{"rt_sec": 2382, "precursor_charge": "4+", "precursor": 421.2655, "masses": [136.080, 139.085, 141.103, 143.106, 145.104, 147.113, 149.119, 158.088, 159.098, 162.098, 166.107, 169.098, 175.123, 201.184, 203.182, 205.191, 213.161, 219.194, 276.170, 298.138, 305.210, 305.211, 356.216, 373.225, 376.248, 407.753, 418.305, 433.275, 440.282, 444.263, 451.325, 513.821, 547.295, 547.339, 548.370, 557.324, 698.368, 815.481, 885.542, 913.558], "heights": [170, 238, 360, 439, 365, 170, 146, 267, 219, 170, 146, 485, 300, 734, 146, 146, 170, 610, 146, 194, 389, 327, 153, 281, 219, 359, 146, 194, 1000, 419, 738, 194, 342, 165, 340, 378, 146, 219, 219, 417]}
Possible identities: {"(itraq8)-GRAPQVLVLAPTR": 0.98}
From protein: Nucleolar RNA helicase 2 (DDX21, Q9NR30); Protein positions: 258-270; Order not shown by the fragments: G1-A3, P4-Q5, V8-L9
Ions assigned: 175.123 -> y1, 276.170 -> y2, 373.225 -> y3, 376.248 -> y7-H2O++, 407.753 -> b5++, 444.263 -> y4, 513.821 -> b7++, 547.339 -> y10++, 913.558 -> b6

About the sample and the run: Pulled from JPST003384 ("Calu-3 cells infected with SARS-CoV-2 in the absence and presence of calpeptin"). The analysed material came from Homo sapiens. Recorded for this sample: strain: Calu-3; material: cells. The protease here was trypsin. Source instrument: TripleTOF 5600.